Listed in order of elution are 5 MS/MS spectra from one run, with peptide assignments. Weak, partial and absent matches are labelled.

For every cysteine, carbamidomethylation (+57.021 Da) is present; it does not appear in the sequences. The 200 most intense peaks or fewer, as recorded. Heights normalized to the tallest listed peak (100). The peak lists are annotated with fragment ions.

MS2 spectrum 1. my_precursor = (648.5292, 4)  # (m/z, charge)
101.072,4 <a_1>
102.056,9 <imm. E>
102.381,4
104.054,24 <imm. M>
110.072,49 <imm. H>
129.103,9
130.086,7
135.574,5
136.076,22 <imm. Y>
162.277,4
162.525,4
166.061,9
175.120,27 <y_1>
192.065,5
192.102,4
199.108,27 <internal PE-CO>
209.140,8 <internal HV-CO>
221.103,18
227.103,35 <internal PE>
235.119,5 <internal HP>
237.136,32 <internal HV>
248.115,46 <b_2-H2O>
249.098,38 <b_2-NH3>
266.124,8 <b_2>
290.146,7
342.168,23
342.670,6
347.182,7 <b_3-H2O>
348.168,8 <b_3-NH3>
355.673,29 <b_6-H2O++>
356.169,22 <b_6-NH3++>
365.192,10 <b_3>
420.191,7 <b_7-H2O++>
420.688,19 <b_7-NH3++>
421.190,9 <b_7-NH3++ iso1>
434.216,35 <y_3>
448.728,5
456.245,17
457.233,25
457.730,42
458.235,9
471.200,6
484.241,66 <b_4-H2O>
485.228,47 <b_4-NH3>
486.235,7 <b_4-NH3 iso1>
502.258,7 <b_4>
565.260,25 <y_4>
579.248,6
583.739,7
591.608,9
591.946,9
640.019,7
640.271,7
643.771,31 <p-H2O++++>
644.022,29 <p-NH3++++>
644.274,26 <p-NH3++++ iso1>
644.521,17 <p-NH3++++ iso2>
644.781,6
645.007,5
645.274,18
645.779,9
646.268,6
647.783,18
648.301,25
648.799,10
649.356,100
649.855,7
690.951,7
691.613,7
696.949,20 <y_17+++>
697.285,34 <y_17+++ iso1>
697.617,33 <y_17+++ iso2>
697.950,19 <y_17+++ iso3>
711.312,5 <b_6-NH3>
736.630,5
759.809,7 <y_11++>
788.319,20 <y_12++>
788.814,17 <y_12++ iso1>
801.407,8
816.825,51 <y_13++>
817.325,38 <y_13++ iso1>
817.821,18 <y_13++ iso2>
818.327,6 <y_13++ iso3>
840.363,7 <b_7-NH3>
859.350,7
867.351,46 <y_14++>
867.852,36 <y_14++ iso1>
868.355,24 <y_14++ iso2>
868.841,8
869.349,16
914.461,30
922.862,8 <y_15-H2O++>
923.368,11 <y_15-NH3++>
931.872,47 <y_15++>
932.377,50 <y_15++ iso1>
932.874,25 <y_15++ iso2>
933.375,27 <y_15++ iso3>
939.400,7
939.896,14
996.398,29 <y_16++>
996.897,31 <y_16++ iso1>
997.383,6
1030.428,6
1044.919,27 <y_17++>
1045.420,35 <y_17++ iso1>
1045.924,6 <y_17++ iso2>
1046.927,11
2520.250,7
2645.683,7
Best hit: QHVHPEETGGNDRYCNMMMQR isolated at M+1
Estimated probability: 99%
PTMs: only the fixed ones | Molecular formula: C103H160N36O35S4 | Explained intensity: 70% | Bonds covered: 12 of 20 | Residues whose order the peaks leave open: Q1-H2, N11-M17, M19-Q20

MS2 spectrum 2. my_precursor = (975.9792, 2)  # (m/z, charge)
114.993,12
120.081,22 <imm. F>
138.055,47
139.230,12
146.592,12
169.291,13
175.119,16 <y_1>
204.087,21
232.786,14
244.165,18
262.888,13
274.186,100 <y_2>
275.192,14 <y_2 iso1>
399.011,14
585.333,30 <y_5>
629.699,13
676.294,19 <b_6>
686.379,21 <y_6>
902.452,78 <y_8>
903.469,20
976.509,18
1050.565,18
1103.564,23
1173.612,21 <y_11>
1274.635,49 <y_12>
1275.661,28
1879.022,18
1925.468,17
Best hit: ADVDQFTASISETPVDVR isolated at M+1
Estimated probability: 90%
PTMs: none | Molecular formula: C83H132N22O32 | Explained intensity: 53% | Bonds covered: 7 of 17 | Residues whose order the peaks leave open: A1-F6, A8-I10, S11-E12, P14-D16

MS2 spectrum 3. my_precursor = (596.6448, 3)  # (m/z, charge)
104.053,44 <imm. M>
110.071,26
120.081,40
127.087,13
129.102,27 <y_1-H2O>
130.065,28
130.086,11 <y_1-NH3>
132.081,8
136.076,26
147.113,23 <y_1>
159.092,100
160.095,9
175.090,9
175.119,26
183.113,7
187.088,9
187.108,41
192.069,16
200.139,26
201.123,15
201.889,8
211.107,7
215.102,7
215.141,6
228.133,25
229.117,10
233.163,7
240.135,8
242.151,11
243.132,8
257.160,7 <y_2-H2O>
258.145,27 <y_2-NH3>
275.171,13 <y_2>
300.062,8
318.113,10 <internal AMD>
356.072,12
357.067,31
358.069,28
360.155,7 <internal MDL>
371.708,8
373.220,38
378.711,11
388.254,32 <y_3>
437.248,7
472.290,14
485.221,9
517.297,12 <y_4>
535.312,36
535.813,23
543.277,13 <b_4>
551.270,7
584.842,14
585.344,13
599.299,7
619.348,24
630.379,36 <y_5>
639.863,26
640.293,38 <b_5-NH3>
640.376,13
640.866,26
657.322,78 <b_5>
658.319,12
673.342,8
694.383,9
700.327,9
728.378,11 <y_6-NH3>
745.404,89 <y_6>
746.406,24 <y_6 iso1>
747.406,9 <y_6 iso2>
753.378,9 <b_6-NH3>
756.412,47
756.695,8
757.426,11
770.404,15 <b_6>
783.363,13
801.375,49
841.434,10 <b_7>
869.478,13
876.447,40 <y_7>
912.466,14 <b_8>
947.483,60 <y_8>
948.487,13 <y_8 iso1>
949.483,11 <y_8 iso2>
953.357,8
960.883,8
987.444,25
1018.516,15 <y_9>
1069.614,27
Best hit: (carb)-KELENLAAMDLELQK
Estimated probability: 75%
Alternatives: something else [25%]

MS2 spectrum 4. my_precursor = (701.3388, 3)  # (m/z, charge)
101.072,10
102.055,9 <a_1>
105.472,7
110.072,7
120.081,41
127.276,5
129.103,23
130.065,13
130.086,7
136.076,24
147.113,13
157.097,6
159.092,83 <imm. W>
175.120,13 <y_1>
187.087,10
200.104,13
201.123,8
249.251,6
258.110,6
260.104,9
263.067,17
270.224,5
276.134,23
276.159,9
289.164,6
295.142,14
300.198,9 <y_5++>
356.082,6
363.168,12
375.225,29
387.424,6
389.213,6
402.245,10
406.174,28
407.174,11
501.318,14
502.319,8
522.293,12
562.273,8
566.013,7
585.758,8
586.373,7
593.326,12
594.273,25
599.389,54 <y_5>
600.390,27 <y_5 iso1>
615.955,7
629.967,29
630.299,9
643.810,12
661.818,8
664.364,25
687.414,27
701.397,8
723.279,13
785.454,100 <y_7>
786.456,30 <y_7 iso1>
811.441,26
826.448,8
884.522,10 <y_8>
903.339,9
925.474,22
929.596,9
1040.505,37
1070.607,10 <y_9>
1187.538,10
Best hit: EGDNGCGELVWVGEPLTLR isolated at M+1
Estimated probability: 85%
Alternatives: EGDN(deam)GCGELVWVGEPLTLR [5%]
Deamidation and a 13C precursor both add about 1 Da.
PTMs: only the fixed ones | Molecular formula: C90H141N25O31S | Explained intensity: 32% | Bonds covered: 5 of 18 | Residues whose order the peaks leave open: E1-V10, G13-E14, P15-L18

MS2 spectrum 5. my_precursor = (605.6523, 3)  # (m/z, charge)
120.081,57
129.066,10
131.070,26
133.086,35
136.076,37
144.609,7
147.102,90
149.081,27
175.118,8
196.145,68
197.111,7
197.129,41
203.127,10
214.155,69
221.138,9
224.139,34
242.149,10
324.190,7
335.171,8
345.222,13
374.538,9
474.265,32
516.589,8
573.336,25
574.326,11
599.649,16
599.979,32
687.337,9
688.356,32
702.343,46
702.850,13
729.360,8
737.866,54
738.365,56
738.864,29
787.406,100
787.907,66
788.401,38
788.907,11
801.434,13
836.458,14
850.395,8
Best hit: no confident match

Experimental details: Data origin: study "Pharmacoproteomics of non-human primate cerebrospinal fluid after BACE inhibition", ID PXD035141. The origin of the sample is Macaca mulatta. Pharmacoproteomics of rhesus macaque cerebrospinal fluid after a single oral dose of the BACE inhibitor MBI-4 or vehicle, to find in vivo BACE1 substrates. CSF was sampled before dosing and at 12 and 24 h after dosing, with three animals per dose level. Conditions of this sample: material: cerebrospinal fluid. Proteolysis was carried out with trypsin. MS/MS on Q Exactive, fragmentation by HCD.